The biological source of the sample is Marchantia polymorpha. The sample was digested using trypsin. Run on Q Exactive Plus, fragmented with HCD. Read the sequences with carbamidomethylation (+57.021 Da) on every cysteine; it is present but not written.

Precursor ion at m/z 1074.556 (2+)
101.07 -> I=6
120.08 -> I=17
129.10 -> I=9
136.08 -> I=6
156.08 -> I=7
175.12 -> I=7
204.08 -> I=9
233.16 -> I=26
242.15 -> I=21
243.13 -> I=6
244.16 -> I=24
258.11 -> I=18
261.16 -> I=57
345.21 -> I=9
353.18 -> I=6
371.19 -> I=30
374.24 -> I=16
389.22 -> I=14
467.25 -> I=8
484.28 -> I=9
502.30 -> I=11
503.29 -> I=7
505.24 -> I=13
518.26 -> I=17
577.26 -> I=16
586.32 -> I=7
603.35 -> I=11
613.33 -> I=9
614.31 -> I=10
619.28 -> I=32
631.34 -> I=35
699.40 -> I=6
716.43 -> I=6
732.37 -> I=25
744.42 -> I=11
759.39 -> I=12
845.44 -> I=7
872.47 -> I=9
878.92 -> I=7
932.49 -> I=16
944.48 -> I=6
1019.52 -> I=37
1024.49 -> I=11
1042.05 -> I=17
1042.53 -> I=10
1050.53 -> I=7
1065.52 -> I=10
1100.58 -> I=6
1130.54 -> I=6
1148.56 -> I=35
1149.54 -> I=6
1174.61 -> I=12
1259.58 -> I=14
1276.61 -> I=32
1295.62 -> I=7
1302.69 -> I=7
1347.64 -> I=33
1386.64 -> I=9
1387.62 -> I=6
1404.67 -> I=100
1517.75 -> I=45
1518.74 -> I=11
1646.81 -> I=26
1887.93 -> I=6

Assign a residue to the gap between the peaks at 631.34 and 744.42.
The separation is 113.08, consistent with leucine or isoleucine (L/I) at residue mass 113.08.

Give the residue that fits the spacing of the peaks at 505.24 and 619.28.
Peak-to-peak difference 114.04; matches asparagine (N), residue mass 114.04.

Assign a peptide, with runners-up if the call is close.
IFLQELGAQESSLLNCTPK - firm

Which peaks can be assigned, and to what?
- y13, 1404.67
- b2, 261.16
- y14, 1517.75
- y9, 1019.52
- y10, 1148.56
- b5, 631.34
- y12, 1347.64
- y5, 619.28
- y11, 1276.61
- int LQE, 371.19
- y15, 1646.81
- a2, 233.16
- y6, 732.37
- y2, 244.16
- int LQ, 242.15
- int QE, 258.11
- Imm-F, 120.08
- int FLQE, 518.26
- y8, 932.49
- b3, 374.24
- int FLQ, 389.22
- y11-NH3, 1259.58
- y4, 505.24
- y14++, 759.39
- b6, 744.42
- b4, 502.30
- a5, 603.35
- precursor-H2O++, 1065.52
- b5-NH3, 614.31
- y1-H2O, 129.10
- int LQEL, 484.28
- b8, 872.47
- y3, 345.21
- b5-H2O, 613.33
- y13-H2O, 1386.64
- y7, 845.44
- y16-H2O++, 878.92
- y10-H2O, 1130.54
- y17, 1887.93
- y17++, 944.48
- Imm-Q, 101.07
- y13-NH3, 1387.62
- a6, 716.43
- int LQE-H2O, 353.18
- int EL, 243.13